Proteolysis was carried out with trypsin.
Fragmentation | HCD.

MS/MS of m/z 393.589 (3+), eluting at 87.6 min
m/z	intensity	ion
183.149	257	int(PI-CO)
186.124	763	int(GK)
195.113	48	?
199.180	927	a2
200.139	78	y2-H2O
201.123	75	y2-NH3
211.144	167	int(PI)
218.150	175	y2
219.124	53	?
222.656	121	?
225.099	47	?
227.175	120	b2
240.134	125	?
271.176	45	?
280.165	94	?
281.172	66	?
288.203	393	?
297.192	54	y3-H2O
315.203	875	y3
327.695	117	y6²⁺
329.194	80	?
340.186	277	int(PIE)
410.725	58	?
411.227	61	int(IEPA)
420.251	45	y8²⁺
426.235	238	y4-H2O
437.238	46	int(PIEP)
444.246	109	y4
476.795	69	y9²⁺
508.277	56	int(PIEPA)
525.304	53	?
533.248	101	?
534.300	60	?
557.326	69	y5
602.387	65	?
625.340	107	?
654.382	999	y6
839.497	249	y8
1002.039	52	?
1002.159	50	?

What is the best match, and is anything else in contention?
LIIGKPIEPAK
Probability: 0.99

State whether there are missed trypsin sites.
Missed sites: 0.

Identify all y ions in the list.
y2, y3, y4, y5, y6, y8 and y9.

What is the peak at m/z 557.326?
m/z 557.326 is labelled y5, which refers to the last 5 residues (IEPAK), charge 1+.

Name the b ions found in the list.
b2.